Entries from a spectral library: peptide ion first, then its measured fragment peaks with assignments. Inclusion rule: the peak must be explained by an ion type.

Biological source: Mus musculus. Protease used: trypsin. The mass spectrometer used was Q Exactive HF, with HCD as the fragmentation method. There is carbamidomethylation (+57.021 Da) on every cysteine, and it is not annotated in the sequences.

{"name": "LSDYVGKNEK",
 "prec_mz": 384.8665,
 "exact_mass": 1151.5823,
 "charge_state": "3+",
 "peakList": {"129.102": [45, "y1-H2O+"], "130.086": [22, "y1-NH3+"], "136.075": [100, "imm(Y)"], "147.112": [27, "y1+"], "173.128": [7, "a2+"], "183.112": [9, "b2-H2O+"], "258.145": [6, "y2-H2O+"], "366.129": [13, "int(SDY)"], "429.209": [6, "int(GKNE)"], "518.293": [5, "y4+"], "520.251": [7, "y9++"], "558.288": [7, "y5-NH3+"], "575.313": [55, "y5+"], "674.383": [29, "y6+"], "837.445": [9, "y7+"]}}
Chance of being right: 0.99

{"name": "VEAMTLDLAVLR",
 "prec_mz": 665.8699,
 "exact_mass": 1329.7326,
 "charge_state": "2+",
 "peakList": {"175.118": [99, "y1+"], "201.123": [75, "a2+"], "229.117": [100, "b2+"], "300.154": [54, "b3+"], "458.307": [10, "y4+"], "571.389": [33, "y5+"], "686.418": [35, "y6+"], "799.495": [26, "y7+"], "900.547": [56, "y8+"], "1031.587": [26, "y9+"], "1102.622": [59, "y10+"]}}
Chance of being right: 0.99

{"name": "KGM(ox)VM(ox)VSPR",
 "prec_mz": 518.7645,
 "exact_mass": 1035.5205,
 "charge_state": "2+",
 "peakList": {"158.092": [15, "y1-NH3+"], "175.118": [70, "y1+"], "255.148": [5, "y2-NH3+"], "272.167": [20, "y2+"], "579.271": [76, "b5+"], "678.339": [44, "b6+"], "747.362": [9, "b7-H2O+"], "765.370": [100, "b7+"]}}
Chance of being right: 0.85

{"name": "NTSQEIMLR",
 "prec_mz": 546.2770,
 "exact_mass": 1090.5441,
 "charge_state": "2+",
 "peakList": {"158.092": [19, "y1-NH3+"], "175.118": [100, "y1+"], "188.102": [45, "a2+"], "198.087": [14, "b2-H2O+"], "199.072": [16, "b2-NH3+"], "216.097": [51, "b2+"], "288.201": [17, "y2+"], "419.239": [36, "y3+"], "661.370": [49, "y5+"], "789.425": [42, "y6+"], "876.456": [97, "y7+"]}}
Chance of being right: 0.99

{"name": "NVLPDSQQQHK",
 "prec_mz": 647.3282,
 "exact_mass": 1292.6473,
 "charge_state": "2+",
 "peakList": {"129.102": [22, "y1-H2O+"], "130.086": [4, "y1-NH3+"], "147.113": [10, "y1+"], "186.123": [100, "a2+"], "213.087": [6, "int(PD)"], "214.118": [76, "b2+"], "266.160": [4, "y2-H2O+"], "284.170": [6, "y2+"], "300.118": [2, "int(PDS)"], "309.192": [5, "b3-H2O+"], "310.176": [3, "b3-NH3+"], "327.202": [19, "b3+"], "394.219": [3, "y3-H2O+"], "395.204": [2, "y3-NH3+"], "412.230": [2, "y3+"], "428.176": [3, "int(PDSQ)"], "475.228": [4, "y8-H2O++"], "484.231": [29, "y8++"], "523.262": [3, "y4-NH3+"], "540.289": [3, "y4+"], "540.772": [8, "y9++"], "556.236": [3, "int(PDSQQ)"], "609.284": [3, "b6-NH3+"], "684.291": [6, "int(PDSQQQ)"], "755.376": [19, "y6+"], "870.403": [11, "y7+"], "949.446": [7, "y8-H2O+"], "950.439": [7, "y8-NH3+"], "967.456": [77, "y8+"], "1080.539": [13, "y9+"]}}
Chance of being right: 0.99

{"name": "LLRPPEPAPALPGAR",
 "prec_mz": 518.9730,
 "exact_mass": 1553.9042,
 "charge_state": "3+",
 "peakList": {"141.102": [30, "int(PA-CO)"], "158.092": [6, "y1-NH3+"], "169.096": [58, "int(PA)"], "175.118": [36, "y1+"], "199.180": [16, "a2+"], "200.618": [7, "y4++"], "226.118": [6, "int(PGA)"], "227.175": [5, "b2+"], "282.182": [11, "int(PAL)"], "324.154": [5, "int(PPE)"], "341.204": [24, "y7++"], "353.716": [7, "b6++"], "383.202": [25, "y4-NH3+"], "383.275": [18, "b3+"], "400.228": [73, "y4+"], "402.240": [10, "b7++"], "480.251": [5, "int(RPPE)"], "513.313": [22, "y5+"], "584.349": [29, "y6+"], "678.427": [18, "a6+"], "681.401": [100, "y7+"], "706.422": [70, "b6+"], "752.438": [5, "y8+"], "846.514": [32, "a8+"], "874.509": [30, "b8+"]}}
Chance of being right: 0.99